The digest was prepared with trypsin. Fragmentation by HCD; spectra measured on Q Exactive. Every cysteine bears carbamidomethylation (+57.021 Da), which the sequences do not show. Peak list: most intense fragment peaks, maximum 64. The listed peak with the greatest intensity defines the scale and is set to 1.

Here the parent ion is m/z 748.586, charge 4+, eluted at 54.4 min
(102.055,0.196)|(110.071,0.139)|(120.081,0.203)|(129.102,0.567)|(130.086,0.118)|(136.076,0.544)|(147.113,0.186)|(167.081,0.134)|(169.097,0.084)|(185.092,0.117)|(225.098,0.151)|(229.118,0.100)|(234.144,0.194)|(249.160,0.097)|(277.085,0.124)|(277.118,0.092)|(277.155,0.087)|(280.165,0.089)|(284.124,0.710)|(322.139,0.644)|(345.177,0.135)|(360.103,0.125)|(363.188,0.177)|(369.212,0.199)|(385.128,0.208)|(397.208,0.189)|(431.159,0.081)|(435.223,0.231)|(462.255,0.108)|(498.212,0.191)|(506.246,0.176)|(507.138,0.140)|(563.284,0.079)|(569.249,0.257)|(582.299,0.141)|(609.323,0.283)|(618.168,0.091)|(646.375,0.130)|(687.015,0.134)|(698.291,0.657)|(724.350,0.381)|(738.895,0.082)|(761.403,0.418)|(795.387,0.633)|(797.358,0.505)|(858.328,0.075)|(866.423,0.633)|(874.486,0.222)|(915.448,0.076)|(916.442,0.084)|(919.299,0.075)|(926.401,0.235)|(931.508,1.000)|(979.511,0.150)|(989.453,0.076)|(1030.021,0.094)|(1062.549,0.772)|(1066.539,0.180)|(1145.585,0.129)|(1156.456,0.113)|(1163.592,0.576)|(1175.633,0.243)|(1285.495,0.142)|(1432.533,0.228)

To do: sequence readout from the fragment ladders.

The 4+ precursor at m/z 748.586 corresponds to a neutral mass of 2990.315 Da.

We read the y series from the C-terminus, starting from water plus a proton (19.018):
y1 147.113: +128.095 = K
y2 234.144: +87.031 = S
y3 363.188: +129.044 = E
y4 462.255: +99.067 = V
y5 609.323: +147.068 = F
y6 724.350: +115.027 = D
y7 795.387: +71.037 = A
y8 866.423: +71.036 = A
y9 979.511: +113.088 = L/I
y10 1066.539: +87.028 = S
y11 1163.592: +97.053 = P
From the last y ion to the whole peptide (MH+): 1827.73 = an unassigned stretch

Take a proton (1.007) as the start and read the b series from the N-terminus:
b2 225.098: +224.091 = a gap consistent with H + S
b3 385.128: +160.030 = C(+57.02)
b4 498.212: +113.084 = L/I
b5 569.249: +71.037 = A
b6 698.291: +129.042 = E
b7 797.358: +99.067 = V
b8 926.401: +129.043 = E
b10 1156.456: +230.055 = a gap consistent with D + D
b11 1285.495: +129.039 = E
b12 1432.533: +147.038 = M(+15.99)

From b 1432.533, y 1163.592 and the neutral mass: 396.20 = an unassigned stretch

From these steps alone: <gap 224.091>CLAEVE<gap 230.055>EM[+15.9949]<gap 396.20>PSLAADFVESK. I and L are not distinguished.

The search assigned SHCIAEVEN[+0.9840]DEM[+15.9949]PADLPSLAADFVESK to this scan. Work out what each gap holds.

Gap 224.091 -> SH (224.091)
Gap 230.055 -> N[+0.9840]D (230.054)
Gap 396.20 -> PADL (396.201)
Whole peptide: calculated 2990.316 Da, measured 2990.315.

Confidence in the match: 95%
Peak assignments: {"102.055": "Imm-E", "110.071": "Imm-H", "120.081": "Imm-F", "129.102": "y1-18", "130.086": "y1-17", "147.113": "y1", "167.081": "int. PS-18", "169.097": "int. PA", "185.092": "int. PS", "225.098": "b2", "229.118": "int. EV", "234.144": "y2", "277.085": "int. EM[+15.9949]", "284.124": "int. PAD", "345.177": "y3-18", "360.103": "int. EN[+0.9840]D", "363.188": "y3", "369.212": "int. PSLA", "385.128": "b3", "397.208": "int. PADL", "431.159": "int. M[+15.9949]PAD", "462.255": "y4", "498.212": "b4", "507.138": "int. N[+0.9840]DEM[+15.9949]", "569.249": "b5", "582.299": "y11^2+", "609.323": "y5", "698.291": "b6", "724.350": "y6", "795.387": "y7", "797.358": "b7", "858.328": "b15^2+", "866.423": "y8", "926.401": "b8", "979.511": "y9", "1066.539": "y10", "1145.585": "y11-18", "1156.456": "b10", "1163.592": "y11", "1285.495": "b11", "1432.533": "b12"}